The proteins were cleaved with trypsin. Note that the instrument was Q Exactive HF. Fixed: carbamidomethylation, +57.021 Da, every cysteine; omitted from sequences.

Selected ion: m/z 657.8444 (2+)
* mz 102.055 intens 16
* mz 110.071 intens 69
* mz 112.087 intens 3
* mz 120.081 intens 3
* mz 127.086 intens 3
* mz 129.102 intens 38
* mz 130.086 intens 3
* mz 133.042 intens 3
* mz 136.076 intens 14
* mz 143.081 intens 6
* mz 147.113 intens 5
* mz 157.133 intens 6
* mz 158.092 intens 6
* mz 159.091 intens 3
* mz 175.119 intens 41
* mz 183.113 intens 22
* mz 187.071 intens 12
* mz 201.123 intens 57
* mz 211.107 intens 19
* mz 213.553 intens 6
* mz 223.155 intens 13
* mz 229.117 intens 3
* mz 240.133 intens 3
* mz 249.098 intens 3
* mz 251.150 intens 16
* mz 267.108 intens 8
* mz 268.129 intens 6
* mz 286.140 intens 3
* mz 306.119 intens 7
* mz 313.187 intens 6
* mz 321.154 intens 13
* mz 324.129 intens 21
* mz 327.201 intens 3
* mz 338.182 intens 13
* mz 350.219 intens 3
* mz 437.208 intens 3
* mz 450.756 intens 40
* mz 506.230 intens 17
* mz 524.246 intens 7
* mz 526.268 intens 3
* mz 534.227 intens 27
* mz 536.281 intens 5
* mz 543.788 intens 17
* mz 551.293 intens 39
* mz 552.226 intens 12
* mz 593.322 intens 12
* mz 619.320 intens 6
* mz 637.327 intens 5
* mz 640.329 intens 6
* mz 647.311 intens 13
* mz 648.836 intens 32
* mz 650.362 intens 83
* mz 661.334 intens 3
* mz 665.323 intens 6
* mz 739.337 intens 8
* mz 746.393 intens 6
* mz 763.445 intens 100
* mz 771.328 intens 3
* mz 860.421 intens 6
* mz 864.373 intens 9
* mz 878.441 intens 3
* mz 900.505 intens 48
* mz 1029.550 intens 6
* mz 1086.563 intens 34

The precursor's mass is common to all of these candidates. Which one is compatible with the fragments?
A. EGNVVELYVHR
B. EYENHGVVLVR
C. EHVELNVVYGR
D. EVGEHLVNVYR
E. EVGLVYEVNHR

EVGEHLVNVYR (D). Matching the b and y ions to the spectrum gives 3 for A, 2 for B, 3 for C, 15 for D and 7 for E.

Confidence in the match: 0.99
Fragment ions: {"102.055": "a1", "110.071": "Imm-H", "112.087": "Imm-R-NH3", "136.076": "Imm-Y", "158.092": "y1-NH3", "175.119": "y1", "187.071": "int. GE", "201.123": "a2", "211.107": "b2-H2O", "223.155": "int. HL-CO", "229.117": "b2", "249.098": "int. EH-H2O", "251.150": "int. HL", "267.108": "int. EH", "268.129": "b3-H2O", "286.140": "b3", "306.119": "int. GEH-H2O", "313.187": "int. VNV", "321.154": "y2-NH3", "324.129": "int. GEH", "327.201": "int. LVN", "338.182": "y2", "350.219": "int. HLV", "450.756": "y7++", "534.227": "b5-H2O", "543.788": "y9++", "551.293": "y4", "593.322": "y10++", "637.327": "a6", "647.311": "b6-H2O", "648.836": "precursor-H2O++", "650.362": "y5", "665.323": "b6", "763.445": "y6", "860.421": "b8-H2O", "878.441": "b8", "900.505": "y7", "1029.550": "y8", "1086.563": "y9"}